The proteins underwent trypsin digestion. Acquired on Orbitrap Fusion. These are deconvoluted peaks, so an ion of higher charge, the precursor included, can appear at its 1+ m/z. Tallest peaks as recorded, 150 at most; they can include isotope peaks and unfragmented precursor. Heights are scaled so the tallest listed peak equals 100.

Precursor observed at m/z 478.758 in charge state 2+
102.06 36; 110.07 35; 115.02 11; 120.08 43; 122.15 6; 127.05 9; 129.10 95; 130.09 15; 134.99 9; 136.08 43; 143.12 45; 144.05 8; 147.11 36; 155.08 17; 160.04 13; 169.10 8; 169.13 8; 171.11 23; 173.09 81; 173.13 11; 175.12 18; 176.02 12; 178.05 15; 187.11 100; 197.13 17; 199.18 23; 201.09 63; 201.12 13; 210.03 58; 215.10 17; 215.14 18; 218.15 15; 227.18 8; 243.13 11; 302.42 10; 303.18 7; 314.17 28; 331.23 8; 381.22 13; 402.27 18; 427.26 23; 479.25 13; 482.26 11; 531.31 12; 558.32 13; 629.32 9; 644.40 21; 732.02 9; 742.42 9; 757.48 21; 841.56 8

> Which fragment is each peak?
  147.11 y1
  381.22 y3
  482.26 y4
  629.32 y5
  742.42 y6
  215.10 b2
  129.10 y1-H2O
  130.09 y1-NH3
  187.11 a2
  120.08 F immonium
  136.08 Y immonium

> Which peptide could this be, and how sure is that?
#1 DVLFTAYK [high]

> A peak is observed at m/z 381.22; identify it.
The peak at m/z 381.22 is y3: the last 3 residues (AYK), charge 1+.

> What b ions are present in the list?
b2.